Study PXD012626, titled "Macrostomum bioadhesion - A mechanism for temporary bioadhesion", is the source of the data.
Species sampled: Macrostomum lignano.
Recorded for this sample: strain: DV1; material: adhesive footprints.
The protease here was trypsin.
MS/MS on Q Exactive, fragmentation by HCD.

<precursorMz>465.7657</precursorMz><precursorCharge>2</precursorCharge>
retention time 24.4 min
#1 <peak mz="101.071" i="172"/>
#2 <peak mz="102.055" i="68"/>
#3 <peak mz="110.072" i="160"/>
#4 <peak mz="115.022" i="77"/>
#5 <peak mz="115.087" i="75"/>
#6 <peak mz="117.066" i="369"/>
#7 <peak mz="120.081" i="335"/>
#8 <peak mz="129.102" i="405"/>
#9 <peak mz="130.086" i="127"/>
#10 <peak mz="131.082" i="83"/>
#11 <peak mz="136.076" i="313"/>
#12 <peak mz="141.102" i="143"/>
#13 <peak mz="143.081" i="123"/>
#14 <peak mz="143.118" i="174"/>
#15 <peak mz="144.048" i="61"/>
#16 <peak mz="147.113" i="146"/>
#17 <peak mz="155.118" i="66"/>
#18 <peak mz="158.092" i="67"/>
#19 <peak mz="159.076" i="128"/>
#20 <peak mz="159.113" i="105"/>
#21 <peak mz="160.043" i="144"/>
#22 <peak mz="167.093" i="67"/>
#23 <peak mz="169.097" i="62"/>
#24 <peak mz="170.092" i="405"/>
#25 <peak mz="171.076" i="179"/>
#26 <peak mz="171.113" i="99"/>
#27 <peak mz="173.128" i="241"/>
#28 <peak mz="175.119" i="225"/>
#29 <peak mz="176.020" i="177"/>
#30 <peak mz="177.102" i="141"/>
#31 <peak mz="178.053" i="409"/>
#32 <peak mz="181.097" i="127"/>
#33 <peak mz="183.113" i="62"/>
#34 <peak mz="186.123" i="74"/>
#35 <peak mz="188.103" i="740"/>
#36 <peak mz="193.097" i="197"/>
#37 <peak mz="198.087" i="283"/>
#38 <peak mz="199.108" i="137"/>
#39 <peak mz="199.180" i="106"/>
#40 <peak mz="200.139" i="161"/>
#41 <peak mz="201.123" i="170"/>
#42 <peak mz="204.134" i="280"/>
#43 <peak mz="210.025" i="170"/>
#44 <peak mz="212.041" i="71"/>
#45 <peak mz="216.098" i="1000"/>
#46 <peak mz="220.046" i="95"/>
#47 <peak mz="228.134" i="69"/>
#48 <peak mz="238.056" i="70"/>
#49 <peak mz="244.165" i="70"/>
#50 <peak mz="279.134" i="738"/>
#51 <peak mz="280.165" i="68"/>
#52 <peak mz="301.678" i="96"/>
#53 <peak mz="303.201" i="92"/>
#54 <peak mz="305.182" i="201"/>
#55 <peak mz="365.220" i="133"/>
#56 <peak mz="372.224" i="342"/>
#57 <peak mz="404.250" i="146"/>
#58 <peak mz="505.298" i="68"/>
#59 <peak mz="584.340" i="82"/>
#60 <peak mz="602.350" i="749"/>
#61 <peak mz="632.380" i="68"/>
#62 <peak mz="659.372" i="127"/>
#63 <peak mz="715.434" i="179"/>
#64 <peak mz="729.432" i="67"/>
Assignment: (cam)-SAIPTVGTK
Chance of being right: 70%
Observed mass: 929.517 Da
Fragment ions: y1 at 147.113 | y3 at 305.182 | y4 at 404.250 | y5 at 505.298 | y6 at 602.350 | y6^2 at 301.678 | y7 at 715.434 | b2 at 216.098 | y1-H2O at 129.102 | y1-NH3 at 130.086 | y6-H2O at 584.340 | b2-H2O at 198.087 | a1 at 117.066 | a2 at 188.103